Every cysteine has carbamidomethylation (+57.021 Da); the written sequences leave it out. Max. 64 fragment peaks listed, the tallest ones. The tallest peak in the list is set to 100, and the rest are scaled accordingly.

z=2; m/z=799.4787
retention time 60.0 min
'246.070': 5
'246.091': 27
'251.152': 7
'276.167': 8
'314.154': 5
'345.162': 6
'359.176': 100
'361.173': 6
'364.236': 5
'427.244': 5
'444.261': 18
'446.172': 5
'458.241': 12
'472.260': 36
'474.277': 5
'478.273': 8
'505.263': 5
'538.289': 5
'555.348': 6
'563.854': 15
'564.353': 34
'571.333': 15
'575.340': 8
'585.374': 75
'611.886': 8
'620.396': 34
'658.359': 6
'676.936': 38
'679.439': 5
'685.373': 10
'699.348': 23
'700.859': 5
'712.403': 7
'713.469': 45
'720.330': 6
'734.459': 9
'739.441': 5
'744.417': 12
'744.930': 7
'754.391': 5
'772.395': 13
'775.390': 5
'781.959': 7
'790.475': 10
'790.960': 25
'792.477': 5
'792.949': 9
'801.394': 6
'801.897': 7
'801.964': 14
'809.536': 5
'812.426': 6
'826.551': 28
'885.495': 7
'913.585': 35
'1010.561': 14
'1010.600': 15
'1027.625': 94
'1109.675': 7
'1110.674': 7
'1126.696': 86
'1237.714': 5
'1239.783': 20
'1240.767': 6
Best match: MNLIVNSIKPVITR
ID confidence: 99%
Chemical formula: C71H128N20O19S | Monoisotopic mass: 1596.9385 Da | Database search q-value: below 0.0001 | Residues whose order the peaks leave open: M1-N2, P10-I12, T13-R14
Peak labels: b2 = 246.091 | y2 = 276.167 | b3 = 359.176 | b4 = 472.260 | y10++ = 563.854 | b5 = 571.333 | y5 = 585.374 | y11-NH3++ = 611.886 | y11++ = 620.396 | y12++ = 676.936 | b6 = 685.373 | y6 = 713.469 | b7-H2O = 754.391 | precursor-H2O++ = 790.475 | precursor-NH3++ = 790.960 | y7 = 826.551 | b8 = 885.495 | y8 = 913.585 | y9-NH3 = 1010.600 | y9 = 1027.625 | y10-NH3 = 1109.675 | y10-NH3 13C = 1110.674 | y10 = 1126.696 | y11 = 1239.783

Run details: Taxonomy: Adineta vaga. Sample conditions: material: whole animal soluble protein extract. The digestion used trypsin. The mass spectrometer was timsTOF Pro.